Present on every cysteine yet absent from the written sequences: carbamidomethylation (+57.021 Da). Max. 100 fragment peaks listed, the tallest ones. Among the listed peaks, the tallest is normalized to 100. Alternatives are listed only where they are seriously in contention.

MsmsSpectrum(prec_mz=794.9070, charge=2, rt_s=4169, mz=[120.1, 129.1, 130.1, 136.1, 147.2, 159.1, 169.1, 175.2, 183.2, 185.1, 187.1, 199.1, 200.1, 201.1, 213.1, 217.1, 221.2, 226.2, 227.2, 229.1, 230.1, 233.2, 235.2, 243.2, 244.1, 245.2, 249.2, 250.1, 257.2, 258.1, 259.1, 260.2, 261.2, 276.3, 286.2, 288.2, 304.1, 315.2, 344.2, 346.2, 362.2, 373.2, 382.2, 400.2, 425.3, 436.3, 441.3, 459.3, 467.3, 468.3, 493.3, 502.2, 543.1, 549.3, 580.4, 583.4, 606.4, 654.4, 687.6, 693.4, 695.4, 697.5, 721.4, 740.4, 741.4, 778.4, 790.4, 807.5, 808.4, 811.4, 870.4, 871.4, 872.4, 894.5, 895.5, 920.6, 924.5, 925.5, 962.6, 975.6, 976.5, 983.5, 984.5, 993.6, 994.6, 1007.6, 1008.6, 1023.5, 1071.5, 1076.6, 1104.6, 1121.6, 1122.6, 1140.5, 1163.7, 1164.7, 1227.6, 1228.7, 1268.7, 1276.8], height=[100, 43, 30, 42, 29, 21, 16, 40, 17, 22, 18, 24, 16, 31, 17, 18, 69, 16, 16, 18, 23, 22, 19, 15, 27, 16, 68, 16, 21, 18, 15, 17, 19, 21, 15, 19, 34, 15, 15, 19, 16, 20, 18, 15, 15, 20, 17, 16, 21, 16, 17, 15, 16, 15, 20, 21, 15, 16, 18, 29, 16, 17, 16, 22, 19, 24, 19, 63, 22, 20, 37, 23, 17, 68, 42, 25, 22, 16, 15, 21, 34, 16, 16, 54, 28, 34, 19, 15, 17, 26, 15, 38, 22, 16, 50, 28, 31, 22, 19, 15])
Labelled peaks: 175.2 -> y1 | 304.1 -> y2 | 467.3 -> y3 | 580.4 -> y4 | 693.4 -> y5 | 807.5 -> y6 | 894.5 -> y7 | 993.6 -> y8 | 1140.5 -> y9 | 1227.6 -> y10 | 249.2 -> b2 | 362.2 -> b3 | 695.4 -> b6 | 286.2 -> y2-H2O | 790.4 -> y6-NH3 | 975.6 -> y8-H2O | 344.2 -> b3-H2O | 1104.6 -> b10-H2O | 1268.7 -> b11-NH3 | 221.2 -> a2 | 120.1 -> F immonium | 136.1 -> Y immonium | 808.4 -> y6 isotope | 895.5 -> y7 isotope | 994.6 -> y8 isotope | 1228.7 -> y10 isotope
Suggested sequence: TFLSM(ox)VSNLLYER, 0.99
Formula: C71H113N17O22S | Explained intensity: 37% | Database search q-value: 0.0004 | Taxon: Exaiptasia diaphana | Precursor neutral mass: 1587.799 Da

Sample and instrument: Source organism: Exaiptasia diaphana. Recorded for this sample: material: host tissue fraction (symbionts removed). Peptides were produced with trypsin as the protease. MS instrument: Orbitrap Fusion Lumos | fragmentation: HCD. Fragment tolerance: 0.5 m/z.